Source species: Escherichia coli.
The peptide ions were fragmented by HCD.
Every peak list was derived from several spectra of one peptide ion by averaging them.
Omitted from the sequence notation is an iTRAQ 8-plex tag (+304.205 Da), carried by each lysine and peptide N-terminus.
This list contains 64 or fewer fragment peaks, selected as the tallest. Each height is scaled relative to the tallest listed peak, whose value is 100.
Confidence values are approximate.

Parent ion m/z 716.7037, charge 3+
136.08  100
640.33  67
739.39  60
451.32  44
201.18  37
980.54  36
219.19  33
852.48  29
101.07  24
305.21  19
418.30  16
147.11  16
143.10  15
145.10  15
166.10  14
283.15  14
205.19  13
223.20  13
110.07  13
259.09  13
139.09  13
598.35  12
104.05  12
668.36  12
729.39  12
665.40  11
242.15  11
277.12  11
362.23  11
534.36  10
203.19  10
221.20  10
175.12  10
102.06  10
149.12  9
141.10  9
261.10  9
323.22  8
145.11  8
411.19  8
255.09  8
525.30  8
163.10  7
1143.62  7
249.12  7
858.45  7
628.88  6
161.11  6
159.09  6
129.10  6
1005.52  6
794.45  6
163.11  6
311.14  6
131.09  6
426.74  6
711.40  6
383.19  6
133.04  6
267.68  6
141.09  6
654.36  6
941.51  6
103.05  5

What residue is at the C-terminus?
Lysine (K)

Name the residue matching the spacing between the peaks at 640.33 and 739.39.
The residue mass of valine (V) is 99.07, which matches the gap of 99.06.

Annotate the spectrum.
- 451.32: y1 +K
- 598.35: y2 +M(+15.99)
- 729.39: y3 +M
- 858.45: y4 +E
- 1005.52: y5 +F
- 362.23: b1 +G
- 525.30: b2 +Y
- 640.33: b3 +D
- 739.39: b4 +V
- 852.48: b5 +L
- 980.54: b6 +Q
- 534.36: y2-CH4SO
- 665.40: y3-CH4SO
- 794.45: y4-CH4SO
- 941.51: y5-CH4SO
- 711.40: a4
- 242.15: int(LQ)
- 249.12: int(FE-CO)
- 277.12: int(FE)
- 283.15: int(YF-CO)
- 311.14: int(YF)
- 101.07: Q immonium
- 102.06: E immonium
- 104.05: M immonium
- 136.08: Y immonium
- 305.21: intact tag

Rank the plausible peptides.
GYDVLQYFEMM(+15.99)K (confidence 0.95)

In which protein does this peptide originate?
Formate dehydrogenase-O major subunit (fdoG, P32176), residues 534 to 545.

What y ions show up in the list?
y1, y2, y3, y4 and y5.

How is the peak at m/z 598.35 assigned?
The signal at m/z 598.35 corresponds to y2, namely the last 2 residues (MK), charge 1+.

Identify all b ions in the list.
b1, b2, b3, b4, b5 and b6.